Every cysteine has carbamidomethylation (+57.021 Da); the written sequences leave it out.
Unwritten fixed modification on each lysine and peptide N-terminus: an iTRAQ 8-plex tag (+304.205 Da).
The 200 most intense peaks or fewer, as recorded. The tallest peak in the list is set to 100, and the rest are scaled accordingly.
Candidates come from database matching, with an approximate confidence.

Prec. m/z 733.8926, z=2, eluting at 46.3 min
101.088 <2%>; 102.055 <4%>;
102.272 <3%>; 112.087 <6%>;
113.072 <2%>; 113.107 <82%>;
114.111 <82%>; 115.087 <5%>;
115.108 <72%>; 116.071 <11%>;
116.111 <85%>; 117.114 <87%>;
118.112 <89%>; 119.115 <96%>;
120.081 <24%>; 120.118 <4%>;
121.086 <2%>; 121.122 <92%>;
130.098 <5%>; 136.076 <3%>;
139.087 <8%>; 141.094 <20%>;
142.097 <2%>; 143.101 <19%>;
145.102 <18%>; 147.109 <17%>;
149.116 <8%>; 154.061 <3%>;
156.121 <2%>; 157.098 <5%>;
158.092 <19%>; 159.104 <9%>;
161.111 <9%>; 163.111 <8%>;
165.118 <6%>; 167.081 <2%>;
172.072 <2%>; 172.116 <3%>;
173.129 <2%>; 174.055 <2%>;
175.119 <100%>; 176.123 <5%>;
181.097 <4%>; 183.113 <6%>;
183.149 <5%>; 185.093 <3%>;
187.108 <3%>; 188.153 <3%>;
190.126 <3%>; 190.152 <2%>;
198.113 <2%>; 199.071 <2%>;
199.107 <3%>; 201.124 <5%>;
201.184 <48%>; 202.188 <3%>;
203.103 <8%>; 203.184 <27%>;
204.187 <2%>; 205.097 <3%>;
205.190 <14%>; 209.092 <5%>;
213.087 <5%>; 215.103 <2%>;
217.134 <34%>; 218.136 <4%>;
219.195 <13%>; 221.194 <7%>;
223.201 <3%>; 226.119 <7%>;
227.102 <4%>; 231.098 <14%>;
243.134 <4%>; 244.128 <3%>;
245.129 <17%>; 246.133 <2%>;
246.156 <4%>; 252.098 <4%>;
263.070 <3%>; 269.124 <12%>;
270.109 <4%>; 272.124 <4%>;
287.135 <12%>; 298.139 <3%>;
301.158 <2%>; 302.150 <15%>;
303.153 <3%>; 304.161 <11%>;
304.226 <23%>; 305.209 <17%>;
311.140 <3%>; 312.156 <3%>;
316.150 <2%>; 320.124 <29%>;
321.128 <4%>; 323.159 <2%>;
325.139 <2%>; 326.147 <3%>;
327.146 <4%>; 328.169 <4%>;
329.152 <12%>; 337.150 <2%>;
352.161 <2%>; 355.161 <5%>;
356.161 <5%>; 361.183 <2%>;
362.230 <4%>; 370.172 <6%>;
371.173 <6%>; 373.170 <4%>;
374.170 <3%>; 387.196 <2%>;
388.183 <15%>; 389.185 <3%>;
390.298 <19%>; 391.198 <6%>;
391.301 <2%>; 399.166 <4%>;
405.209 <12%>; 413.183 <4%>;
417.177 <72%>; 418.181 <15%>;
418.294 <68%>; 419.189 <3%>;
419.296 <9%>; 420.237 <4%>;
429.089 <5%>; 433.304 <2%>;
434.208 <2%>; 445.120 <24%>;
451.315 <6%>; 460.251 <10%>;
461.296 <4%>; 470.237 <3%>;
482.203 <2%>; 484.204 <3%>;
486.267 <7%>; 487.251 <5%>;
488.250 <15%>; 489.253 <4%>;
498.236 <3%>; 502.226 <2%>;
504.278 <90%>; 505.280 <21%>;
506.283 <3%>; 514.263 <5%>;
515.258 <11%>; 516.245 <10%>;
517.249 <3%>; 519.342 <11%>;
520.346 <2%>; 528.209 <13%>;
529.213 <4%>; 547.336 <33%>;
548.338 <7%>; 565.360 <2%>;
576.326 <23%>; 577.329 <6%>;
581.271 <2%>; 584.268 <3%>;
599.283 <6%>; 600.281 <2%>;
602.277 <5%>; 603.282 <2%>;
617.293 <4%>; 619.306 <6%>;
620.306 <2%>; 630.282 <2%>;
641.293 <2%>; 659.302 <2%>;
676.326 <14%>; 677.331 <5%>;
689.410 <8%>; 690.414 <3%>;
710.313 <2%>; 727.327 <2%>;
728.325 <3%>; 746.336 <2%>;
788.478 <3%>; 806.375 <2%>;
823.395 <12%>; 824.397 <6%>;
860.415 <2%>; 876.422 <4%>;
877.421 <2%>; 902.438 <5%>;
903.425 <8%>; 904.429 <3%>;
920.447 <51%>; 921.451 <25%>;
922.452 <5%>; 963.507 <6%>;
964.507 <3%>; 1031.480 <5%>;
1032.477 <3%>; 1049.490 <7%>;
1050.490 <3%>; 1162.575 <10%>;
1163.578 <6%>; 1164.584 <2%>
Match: LEPFGDVTER (confident, 99%)
Modifications: only the fixed ones
Elemental formula: C58[13C]7H103N16[15N]O21
Intensity explained: 70%
Explained peaks:
175.119 → y1
304.161 → y2
405.209 → y3
504.278 → y4
619.306 → y5
676.326 → y6
823.395 → y7
920.447 → y8
1049.490 → y9
418.294 → b1
547.336 → b2
963.507 → b6
158.092 → y1-NH3
287.135 → y2-NH3
387.196 → y3-H2O
388.183 → y3-NH3
486.267 → y4-H2O
487.251 → y4-NH3
602.277 → y5-NH3
659.302 → y6-NH3
806.375 → y7-NH3
902.438 → y8-H2O
903.425 → y8-NH3
1031.480 → y9-H2O
516.245 → y9-H2O^2
390.298 → a1
519.342 → a2
173.129 → int(VT-CO)
183.113 → int(VT-H2O)
187.108 → int(DV-CO)
199.107 → int(EP-CO)
201.124 → int(VT)
203.103 → int(TE-CO)
205.097 → int(FG)
209.092 → int(EP-H2O)
213.087 → int(TE-H2O)
215.103 → int(DV)
217.134 → int(PF-CO)
227.102 → int(EP)
231.098 → int(TE)
245.129 → int(PF)
272.124 → int(GDV)
298.139 → int(DVT-H2O)
302.150 → int(PFG)
316.150 → int(DVT)
320.124 → int(FGD)
356.161 → int(EPF-H2O)
373.170 → int(GDVT)
374.170 → int(EPF)
417.177 → int(PFGD)
419.189 → int(FGDV)
617.293 → int(PFGDVT)
102.055 → imm(E)
112.087 → imm(R-NH3)
305.209 → whole tag
113.107 → reporter
114.111 → reporter
115.108 → reporter
116.111 → reporter
117.114 → reporter
118.112 → reporter
119.115 → reporter
120.118 → reporter
121.122 → reporter
176.123 → y1 M+1
218.136 → int(PF-CO) M+1
246.133 → int(PF) M+1
303.153 → int(PFG) M+1
321.128 → int(FGD) M+1
389.185 → y3-NH3 M+1
391.301 → a1 M+1
418.181 → int(PFGD) M+1
419.296 → b1 M+1
505.280 → y4 M+1
506.283 → y4 M+2
520.346 → a2 M+1
548.338 → b2 M+1
603.282 → y5-NH3 M+1
620.306 → y5 M+1
677.331 → y6 M+1
824.397 → y7 M+1
904.429 → y8-NH3 M+1
921.451 → y8 M+1
922.452 → y8 M+2
964.507 → b6 M+1
1032.477 → y9-H2O M+1
1050.490 → y9 M+1

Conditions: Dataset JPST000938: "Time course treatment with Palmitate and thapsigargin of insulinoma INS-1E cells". Sample species: Rattus rattus. Recorded for this sample: material: INS-1E insulinoma cells; strain: INS-1E. Digestion: trypsin. The fragmentation method was HCD, and the measurements were made on LTQ Orbitrap Velos.